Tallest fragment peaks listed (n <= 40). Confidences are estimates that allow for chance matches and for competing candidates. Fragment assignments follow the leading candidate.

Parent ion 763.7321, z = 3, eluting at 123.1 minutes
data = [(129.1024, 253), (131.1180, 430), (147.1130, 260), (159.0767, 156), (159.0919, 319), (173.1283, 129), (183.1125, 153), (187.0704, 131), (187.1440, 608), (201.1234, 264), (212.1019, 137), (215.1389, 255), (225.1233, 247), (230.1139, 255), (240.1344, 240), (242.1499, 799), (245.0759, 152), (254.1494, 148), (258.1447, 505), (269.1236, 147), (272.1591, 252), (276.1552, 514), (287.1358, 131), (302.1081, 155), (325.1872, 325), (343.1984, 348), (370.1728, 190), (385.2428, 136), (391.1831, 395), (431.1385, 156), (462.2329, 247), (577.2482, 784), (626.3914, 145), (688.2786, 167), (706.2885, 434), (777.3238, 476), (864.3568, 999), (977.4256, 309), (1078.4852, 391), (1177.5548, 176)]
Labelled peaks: y1 +K = 147.1130, y2 +E = 276.1552, y3 +D = 391.1831, y5 +GE = 577.2482, y6 +E = 706.2885, y7 +A = 777.3238, y8 +S = 864.3568, y10 +TI = 1078.4852, y11 +V = 1177.5548, b2 +LQ = 242.1499, b3 +T = 343.1984, b6 +LGL = 626.3914, y1-H2O = 129.1024, y2-H2O = 258.1447, y6-H2O = 688.2786, b2-NH3 = 225.1233, b3-H2O = 325.1872, internal GT = 159.0767, internal TV-CO = 173.1283, internal TV-H2O = 183.1125, internal EG = 187.0704, internal TL-CO = 187.1440, internal TV = 201.1234, internal QT-H2O = 212.1019, internal TL = 215.1389, internal QT = 230.1139, internal ED = 245.0759, internal TLG-H2O = 254.1494, internal TQG-H2O = 269.1236, internal TLG = 272.1591, internal TQG = 287.1358, internal TLGL = 385.2428, internal EGED = 431.1385
Plausible peptides:
* LQTLGLTQGTVVTISAEGEDEK [very high, 99%]
Mods: none
Formula: C97H165N25O38
Theoretical neutral mass: 2288.1747 Da
Precursor error: -0.1 ppm
Cleavages seen: 12 of 21
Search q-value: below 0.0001
Neutral mass: 2288.174 Da
Stretches of unproven order: L1-Q2, L4-L6, T7-V11, T13-I14, G18-E19

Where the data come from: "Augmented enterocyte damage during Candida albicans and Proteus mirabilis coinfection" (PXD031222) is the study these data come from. Species listed for the study: Candida albicans and Proteus mirabilis HI4320. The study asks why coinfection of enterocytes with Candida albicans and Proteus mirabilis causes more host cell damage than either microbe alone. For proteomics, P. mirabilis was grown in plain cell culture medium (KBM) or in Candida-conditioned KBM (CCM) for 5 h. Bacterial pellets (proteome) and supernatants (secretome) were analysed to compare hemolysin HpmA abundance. Experimental condition: strain: HI4320; medium: KBM cell culture medium; treatment: none (unconditioned medium); time: 5 h. Digest: trypsin. Measurements were performed with Q Exactive HF as the instrument.